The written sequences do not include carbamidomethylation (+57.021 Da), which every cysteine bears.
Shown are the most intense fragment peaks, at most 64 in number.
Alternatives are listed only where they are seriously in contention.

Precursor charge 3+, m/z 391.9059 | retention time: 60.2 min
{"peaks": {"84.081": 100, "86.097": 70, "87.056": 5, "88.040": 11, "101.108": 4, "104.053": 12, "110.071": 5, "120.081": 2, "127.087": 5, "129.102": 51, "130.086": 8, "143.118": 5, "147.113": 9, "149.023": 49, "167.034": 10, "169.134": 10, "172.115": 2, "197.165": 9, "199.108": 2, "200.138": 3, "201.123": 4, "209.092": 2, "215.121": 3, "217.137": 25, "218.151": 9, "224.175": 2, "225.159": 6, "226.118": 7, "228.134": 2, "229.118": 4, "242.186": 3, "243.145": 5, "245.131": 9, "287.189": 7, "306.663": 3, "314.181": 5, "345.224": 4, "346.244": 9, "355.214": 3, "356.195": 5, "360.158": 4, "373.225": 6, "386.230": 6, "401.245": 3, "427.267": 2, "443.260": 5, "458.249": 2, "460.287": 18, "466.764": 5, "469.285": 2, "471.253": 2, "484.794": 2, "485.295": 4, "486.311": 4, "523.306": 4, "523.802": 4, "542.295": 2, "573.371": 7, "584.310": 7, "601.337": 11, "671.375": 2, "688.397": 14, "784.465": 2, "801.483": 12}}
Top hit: KLMLDLNKAK (0.99)
Modifications: none
Error: +0.6 ppm
Explained intensity: 79%
Bonds covered: 9 of 9
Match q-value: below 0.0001
Source protein: Trifunctional enzyme subunit beta, mitochondrial (HADHB, P55084)
Position in protein: 181-190
Residues the ladder does not order: none
Matched peaks: 84.081 imm. K-NH3 | 86.097 imm. L/I | 87.056 imm. N | 88.040 imm. D | 101.108 a1 | 104.053 imm. M | 129.102 y1-H2O | 130.086 y1-NH3 | 147.113 y1 | 200.138 y2-H2O | 201.123 y2-NH3 | 217.137 internal LM-CO | 218.151 y2 | 224.175 b2-H2O | 225.159 b2-NH3 | 228.134 internal LN | 229.118 internal LD | 242.186 b2 | 243.145 internal NK | 245.131 internal LM | 287.189 y5++ | 314.181 internal NKA | 346.244 y3 | 355.214 b3-H2O | 356.195 b3-NH3 | 360.158 internal MLD | 373.225 b3 | 386.230 p-NH3+++ | 401.245 y7++ | 427.267 internal LNKA | 443.260 y4-NH3 | 458.249 y8-NH3++ | 460.287 y4 | 466.764 y8++ | 469.285 b4-NH3 | 471.253 internal DLNK | 486.311 b4 | 523.306 y9++ | 573.371 y5 | 584.310 b5-NH3 | 601.337 b5 | 671.375 y6-NH3 | 688.397 y6 | 801.483 y7

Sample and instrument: Organisms in this study: Homo sapiens and Mus musculus. Cleaved with trypsin. The experiment used Q Exactive as its mass spectrometer.